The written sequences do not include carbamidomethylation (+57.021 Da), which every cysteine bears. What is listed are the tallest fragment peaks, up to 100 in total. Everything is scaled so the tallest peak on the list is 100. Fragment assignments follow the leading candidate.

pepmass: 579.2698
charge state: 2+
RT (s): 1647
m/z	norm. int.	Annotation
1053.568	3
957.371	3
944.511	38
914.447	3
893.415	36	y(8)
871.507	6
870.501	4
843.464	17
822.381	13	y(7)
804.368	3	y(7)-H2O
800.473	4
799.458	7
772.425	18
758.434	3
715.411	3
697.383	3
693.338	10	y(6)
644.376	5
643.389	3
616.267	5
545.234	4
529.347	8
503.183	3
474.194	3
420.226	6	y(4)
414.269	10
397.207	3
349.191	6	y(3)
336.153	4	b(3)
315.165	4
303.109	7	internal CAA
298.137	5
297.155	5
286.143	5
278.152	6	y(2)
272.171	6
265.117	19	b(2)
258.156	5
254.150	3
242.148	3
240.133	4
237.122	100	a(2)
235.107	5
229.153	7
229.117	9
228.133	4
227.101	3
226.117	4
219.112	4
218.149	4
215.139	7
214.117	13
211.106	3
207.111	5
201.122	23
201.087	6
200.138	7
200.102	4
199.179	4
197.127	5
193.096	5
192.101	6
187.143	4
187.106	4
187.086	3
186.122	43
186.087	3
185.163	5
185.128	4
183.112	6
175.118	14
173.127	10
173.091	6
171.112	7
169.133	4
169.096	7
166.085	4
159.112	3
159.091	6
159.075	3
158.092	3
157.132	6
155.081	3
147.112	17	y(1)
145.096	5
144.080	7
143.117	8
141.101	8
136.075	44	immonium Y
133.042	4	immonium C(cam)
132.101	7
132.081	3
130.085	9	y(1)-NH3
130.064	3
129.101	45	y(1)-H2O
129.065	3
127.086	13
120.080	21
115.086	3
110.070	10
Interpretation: TYAEICAAMK
Estimated confidence: high, 99%
Alternatives: none
Formula: C49H80N12O16S2; Calculated mass: 1156.5257 Da; Precursor error: -0.5 ppm; Observed mass: 1156.525 Da; Order not shown by the fragments: T1-Y2, I5-C6

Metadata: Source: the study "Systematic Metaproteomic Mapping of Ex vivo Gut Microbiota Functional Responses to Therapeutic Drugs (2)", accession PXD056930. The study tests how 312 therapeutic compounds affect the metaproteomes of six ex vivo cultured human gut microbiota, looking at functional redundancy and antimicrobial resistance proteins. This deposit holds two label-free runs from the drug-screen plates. Conditions of this sample: organism: human gut metagenome; material: feces (ex vivo cultured gut microbiota). Proteins were digested with trypsin. Peptides were fragmented with HCD and the spectra were recorded on Orbitrap Exploris 480.